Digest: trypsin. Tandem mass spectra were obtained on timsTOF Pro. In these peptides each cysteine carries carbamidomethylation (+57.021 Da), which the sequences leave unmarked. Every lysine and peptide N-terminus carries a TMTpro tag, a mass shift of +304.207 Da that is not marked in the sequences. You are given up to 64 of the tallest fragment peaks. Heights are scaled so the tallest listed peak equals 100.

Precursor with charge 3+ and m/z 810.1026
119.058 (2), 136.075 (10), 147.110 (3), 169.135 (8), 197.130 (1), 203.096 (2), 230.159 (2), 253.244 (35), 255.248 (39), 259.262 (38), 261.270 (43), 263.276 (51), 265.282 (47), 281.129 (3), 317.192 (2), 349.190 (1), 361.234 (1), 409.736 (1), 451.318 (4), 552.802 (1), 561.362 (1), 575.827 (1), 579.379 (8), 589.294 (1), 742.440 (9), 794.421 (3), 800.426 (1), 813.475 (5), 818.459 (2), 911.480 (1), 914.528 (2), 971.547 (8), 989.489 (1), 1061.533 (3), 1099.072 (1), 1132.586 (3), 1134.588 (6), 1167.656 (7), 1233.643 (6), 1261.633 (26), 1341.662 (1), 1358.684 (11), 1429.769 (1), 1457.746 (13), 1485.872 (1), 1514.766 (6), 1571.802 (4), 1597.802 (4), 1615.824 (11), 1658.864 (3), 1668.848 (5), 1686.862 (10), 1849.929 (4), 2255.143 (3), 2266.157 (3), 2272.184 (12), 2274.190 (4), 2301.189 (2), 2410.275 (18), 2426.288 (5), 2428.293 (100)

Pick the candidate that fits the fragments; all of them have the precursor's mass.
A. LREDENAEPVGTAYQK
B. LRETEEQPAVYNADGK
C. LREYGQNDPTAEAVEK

Answer: A
The counts of b and y ions that match are 18 for A, 2 for B and 2 for C.

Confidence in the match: near certain
Fragment annotation:
mz,ion
136.075,imm(Y)
409.736,b4^2
451.318,y1
561.362,y2-18
575.827,y8-17^2
579.379,y2
589.294,int. PVGTAY
742.440,y3
813.475,y4
818.459,b4
914.528,y5
971.547,y6
989.489,b15^2
1132.586,b7
1167.656,y8
1233.643,a8
1261.633,b8
1341.662,b9-17
1358.684,b9
1457.746,b10
1514.766,b11
1597.802,b12-18
1615.824,b12
1658.864,a13
1668.848,b13-18
1686.862,b13
1849.929,b14
2428.293,precursor